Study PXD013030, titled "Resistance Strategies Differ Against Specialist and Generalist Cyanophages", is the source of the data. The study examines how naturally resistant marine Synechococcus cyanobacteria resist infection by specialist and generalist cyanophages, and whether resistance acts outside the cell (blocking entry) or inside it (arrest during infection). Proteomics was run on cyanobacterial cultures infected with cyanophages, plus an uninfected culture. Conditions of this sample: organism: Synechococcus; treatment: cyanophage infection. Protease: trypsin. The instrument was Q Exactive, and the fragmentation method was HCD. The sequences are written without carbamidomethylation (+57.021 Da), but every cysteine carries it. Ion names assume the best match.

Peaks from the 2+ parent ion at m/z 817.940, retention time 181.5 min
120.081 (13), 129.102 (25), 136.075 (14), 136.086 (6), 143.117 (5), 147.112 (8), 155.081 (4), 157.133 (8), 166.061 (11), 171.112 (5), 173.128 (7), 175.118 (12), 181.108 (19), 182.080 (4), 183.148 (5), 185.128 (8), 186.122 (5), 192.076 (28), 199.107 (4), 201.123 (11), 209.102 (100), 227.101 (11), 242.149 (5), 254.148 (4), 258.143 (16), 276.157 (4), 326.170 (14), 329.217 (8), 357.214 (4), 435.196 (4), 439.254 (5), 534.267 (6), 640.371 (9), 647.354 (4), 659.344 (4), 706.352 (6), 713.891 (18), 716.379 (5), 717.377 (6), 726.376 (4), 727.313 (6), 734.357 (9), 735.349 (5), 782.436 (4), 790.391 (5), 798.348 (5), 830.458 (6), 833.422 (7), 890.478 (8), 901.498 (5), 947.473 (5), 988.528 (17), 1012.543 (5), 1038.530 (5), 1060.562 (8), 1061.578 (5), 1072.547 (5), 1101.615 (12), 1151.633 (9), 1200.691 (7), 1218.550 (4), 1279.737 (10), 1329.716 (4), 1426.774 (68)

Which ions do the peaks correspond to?
y1 +K	147.11
y2 +E	276.16
y6	717.38
y7 +L	830.46
y8 +A	901.50
y9 +S	988.53
y10 +I	1101.62
y11 +V	1200.69
y12 +E	1329.72
y13 +P	1426.77
y13++	713.89
b2 +AH	209.10
b4 +PE	435.20
b5 +V	534.27
b6 +I	647.35
y1-H2O	129.10
y2-H2O	258.14
b7-H2O	716.38
a2	181.11
internal-AL-CO	157.13
internal-IS-CO	173.13
internal-AL	185.13
internal-PE-CO	199.11
internal-IS	201.12
internal-PE	227.10
internal-LQ	242.15
internal-PEV	326.17
internal-PEVI	439.25

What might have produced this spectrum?
AHPEVISALQEAIEK 99%

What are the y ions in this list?
y1, y2, y6, y7, y8, y9, y10, y11, y12 and y13.

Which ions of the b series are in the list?
b2, b4, b5 and b6.